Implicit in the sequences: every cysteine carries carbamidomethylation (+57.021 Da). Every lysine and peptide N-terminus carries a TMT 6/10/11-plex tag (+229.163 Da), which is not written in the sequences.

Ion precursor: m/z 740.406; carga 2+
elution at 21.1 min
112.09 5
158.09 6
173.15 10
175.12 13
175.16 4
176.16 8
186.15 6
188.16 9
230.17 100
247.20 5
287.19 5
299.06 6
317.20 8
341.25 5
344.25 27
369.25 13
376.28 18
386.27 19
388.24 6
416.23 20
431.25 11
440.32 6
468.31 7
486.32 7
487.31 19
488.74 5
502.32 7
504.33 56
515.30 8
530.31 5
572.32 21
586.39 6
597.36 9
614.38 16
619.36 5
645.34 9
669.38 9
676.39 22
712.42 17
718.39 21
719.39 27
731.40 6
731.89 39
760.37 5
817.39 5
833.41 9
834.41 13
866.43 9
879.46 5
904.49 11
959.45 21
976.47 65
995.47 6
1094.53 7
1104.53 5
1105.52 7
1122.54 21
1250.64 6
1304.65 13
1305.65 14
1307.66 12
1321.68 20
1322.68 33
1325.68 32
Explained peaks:
112.09 immonium R-NH3
230.17 intact tag
376.28 y1
386.27 b1
468.31 b2-NH3
486.32 y2-H2O
487.31 y2-NH3
488.74 b6^2+
504.33 y2
586.39 a3
597.36 b3-NH3
614.38 b3
619.36 y3
731.40 p-H2O^2+
731.89 p-NH3^2+
866.43 y5
959.45 b6-NH3
976.47 b6
995.47 y6
1094.53 y7
1104.53 b7
Leading candidate: RVECSDQK - 99%
Elemental formula: C55[13C]8H108N16[15N]2O20S | Monoisotopic mass: 1478.7917 Da | Explained intensity: 45% | Cleavages seen: 6 of 7 | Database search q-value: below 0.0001 | Measured neutral mass: 1478.797 Da | Residues the ladder does not order: C4-S5

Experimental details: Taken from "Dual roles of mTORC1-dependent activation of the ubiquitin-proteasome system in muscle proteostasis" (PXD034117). The origin of the sample is Mus musculus. The sample: material: skeletal muscle. Digestion of the proteins employed trypsin. Instrument used: Q Exactive HF.